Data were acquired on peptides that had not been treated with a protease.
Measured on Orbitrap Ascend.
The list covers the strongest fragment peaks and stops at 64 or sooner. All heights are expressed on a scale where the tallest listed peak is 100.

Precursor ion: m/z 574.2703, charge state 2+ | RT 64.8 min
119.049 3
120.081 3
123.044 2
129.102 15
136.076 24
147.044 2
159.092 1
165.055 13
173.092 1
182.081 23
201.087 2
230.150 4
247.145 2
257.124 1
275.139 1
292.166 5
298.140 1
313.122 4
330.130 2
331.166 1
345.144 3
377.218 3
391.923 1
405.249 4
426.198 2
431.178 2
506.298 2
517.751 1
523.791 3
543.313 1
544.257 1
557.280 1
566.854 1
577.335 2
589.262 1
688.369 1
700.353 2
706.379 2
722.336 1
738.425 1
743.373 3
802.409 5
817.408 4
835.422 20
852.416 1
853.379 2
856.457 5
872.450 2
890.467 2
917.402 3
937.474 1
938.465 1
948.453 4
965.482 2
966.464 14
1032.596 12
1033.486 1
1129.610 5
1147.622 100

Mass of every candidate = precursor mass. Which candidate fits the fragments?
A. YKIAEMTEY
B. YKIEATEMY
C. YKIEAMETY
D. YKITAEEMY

(D)
Counting the matched b and y ions gives 4 for A, 7 for B, 4 for C and 9 for D.

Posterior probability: 99%
Ion assignments: y(1) (182.081); y(2) (313.122); b(2) (292.166); b(3) (405.249); b(4) (506.298); b(5) (577.335); b(6) (706.379); b(7) (835.422); b(8) (966.464); b(2)-NH3 (275.139); b(6)-H2O (688.369); b(7)-H2O (817.408); b(8)-H2O (948.453); a(8) (938.465); internal AEE (330.130); internal TAEE (431.178); Imm-Y (136.076)